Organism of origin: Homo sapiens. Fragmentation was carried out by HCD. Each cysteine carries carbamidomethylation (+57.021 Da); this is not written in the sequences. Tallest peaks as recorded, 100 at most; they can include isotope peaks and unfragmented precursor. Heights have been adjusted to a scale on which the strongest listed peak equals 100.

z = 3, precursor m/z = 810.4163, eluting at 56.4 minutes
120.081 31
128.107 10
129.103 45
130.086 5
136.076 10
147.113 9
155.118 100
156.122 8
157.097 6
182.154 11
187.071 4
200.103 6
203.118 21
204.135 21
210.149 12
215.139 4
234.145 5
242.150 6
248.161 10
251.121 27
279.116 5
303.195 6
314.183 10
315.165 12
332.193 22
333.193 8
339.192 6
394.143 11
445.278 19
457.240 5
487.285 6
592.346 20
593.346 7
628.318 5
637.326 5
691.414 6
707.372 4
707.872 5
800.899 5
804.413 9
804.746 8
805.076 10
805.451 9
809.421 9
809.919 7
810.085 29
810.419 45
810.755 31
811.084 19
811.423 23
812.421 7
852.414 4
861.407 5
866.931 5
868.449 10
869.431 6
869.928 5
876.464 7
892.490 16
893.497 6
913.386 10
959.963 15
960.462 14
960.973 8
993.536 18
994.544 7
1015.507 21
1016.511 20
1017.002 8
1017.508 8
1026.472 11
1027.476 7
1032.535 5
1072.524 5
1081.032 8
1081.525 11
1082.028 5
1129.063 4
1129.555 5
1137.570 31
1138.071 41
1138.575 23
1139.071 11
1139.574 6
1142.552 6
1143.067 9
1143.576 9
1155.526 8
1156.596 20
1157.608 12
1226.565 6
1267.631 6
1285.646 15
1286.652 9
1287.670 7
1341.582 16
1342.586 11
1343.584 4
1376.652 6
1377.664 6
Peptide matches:
#1 (ac)-ILELGEDGFKEYTSNVFLQGK (very strong, 99%)
Theoretical neutral mass: 2428.2162 Da | Bond coverage: 17 of 20 | Protein match: Mitochondrial genome maintenance exonuclease 1 (MGME1, Q9BQP7) | Organism: Homo sapiens | Precursor neutral mass: 2428.227 Da | Order not shown by the fragments: E3-L4, G5-E6, D7-G8
Fragment assignments: imm F at 120.081, a_1 at 128.107, y_1-H2O at 129.103, y_1-NH3 at 130.086, imm Y at 136.076, y_1 at 147.113, int. GE at 187.071, y_2 at 204.135, int. LQ at 242.150, y_3-H2O at 314.183, y_3-NH3 at 315.165, y_3 at 332.193, int. GFK at 333.193, y_4 at 445.278, y_5 at 592.346, y_5+i at 593.346, b_11-H2O^2 at 628.318, b_11^2 at 637.326, y_6 at 691.414, y_12^2 at 707.372, y_12^2+i at 707.872, y_14-NH3^2 at 800.899, precursor-H2O^3 at 804.413, precursor-H2O^3+i at 804.746, precursor-H2O^3+2i at 805.076, y_7 at 805.451, precursor^3 at 810.419, precursor^3+i at 810.755, precursor^3+2i at 811.084, precursor^3+3i at 811.423, b_15-NH3^2 at 861.407, y_15^2 at 866.931, b_8 at 869.431, y_8 at 892.490, y_8+i at 893.497, y_17^2 at 959.963, y_17^2+i at 960.462, y_9 at 993.536, y_9+i at 994.544, y_19-NH3^2 at 1072.524, y_19^2 at 1081.032, y_19^2+i at 1081.525, y_19^2+2i at 1082.028, y_20^2 at 1137.570, y_20^2+i at 1138.071, y_20^2+2i at 1138.575, y_20^2+3i at 1139.071, y_10 at 1156.596, y_10+i at 1157.608, y_11-H2O at 1267.631, y_11 at 1285.646, y_11+i at 1286.652